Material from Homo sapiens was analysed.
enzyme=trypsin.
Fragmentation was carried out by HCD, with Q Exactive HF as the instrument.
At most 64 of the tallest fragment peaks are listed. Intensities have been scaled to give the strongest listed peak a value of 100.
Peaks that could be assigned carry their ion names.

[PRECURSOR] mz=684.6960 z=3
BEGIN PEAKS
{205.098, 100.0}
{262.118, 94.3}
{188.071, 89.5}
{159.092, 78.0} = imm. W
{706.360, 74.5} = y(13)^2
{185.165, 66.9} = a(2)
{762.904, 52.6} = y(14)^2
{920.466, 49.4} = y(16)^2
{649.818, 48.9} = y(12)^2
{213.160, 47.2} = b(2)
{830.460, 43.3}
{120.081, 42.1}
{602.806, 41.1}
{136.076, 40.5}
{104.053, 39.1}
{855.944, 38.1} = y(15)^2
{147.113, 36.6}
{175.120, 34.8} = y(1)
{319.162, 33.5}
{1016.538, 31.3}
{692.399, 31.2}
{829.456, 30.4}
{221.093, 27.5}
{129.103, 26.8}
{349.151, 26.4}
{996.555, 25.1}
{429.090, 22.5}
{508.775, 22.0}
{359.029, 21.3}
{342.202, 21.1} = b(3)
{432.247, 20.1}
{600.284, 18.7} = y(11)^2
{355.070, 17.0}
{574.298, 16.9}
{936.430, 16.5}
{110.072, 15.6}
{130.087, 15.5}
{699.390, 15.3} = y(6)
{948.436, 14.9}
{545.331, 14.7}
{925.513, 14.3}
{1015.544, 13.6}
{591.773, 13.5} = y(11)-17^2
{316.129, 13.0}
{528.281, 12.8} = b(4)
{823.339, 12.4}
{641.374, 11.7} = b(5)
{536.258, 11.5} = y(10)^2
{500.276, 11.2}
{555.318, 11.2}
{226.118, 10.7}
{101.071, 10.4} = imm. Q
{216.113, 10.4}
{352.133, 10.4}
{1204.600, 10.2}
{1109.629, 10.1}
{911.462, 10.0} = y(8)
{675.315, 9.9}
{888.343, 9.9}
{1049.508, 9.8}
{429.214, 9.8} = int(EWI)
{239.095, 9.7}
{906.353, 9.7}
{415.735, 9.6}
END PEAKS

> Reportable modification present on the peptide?
Modifications to report: none.

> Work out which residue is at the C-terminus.
That is arginine (R).

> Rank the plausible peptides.
LVEWIIVQCGPDVGRPDR, high, 99%

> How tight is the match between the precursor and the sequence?
Calculated m/z: 684.6947; error: +1.9 ppm.